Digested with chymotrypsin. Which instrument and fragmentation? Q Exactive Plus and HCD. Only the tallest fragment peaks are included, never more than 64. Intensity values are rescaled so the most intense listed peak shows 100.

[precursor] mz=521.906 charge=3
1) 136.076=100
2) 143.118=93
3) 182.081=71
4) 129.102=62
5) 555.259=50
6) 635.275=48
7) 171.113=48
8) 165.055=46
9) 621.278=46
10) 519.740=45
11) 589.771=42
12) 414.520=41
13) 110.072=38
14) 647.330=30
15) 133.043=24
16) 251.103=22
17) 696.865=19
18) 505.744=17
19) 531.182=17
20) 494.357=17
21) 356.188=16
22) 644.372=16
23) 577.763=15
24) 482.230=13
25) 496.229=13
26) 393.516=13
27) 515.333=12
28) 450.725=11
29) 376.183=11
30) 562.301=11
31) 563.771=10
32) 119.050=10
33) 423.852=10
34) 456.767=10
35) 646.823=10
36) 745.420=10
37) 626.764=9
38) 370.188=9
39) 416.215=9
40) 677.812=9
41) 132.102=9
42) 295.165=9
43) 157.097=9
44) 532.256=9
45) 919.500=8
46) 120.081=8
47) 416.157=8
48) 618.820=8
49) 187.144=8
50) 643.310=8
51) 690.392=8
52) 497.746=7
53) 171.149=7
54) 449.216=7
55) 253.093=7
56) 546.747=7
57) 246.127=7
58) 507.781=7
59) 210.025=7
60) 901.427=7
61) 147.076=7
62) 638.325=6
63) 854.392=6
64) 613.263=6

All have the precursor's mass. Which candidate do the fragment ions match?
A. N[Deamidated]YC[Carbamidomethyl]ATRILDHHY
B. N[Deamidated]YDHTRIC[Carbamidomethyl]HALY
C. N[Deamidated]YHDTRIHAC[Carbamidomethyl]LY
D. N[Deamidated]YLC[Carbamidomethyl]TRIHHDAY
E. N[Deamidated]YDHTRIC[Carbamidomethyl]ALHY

Answer: C (N[Deamidated]YHDTRIHAC[Carbamidomethyl]LY). Matched b and y fragment ions: 2 for A, 6 for B, 8 for C, 2 for D and 4 for E.

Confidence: 95%
Fragment matches: 182.081 -> y1, 295.165 -> y2, 643.310 -> y10²⁺, 416.157 -> b3, 531.182 -> b4, 519.740 -> b8²⁺, 555.259 -> b9²⁺, 635.275 -> b10²⁺, 546.747 -> b9-NH3²⁺, 626.764 -> b10-NH3²⁺, 251.103 -> a2, 110.072 -> immonium H, 133.043 -> immonium C(cam), 136.076 -> immonium Y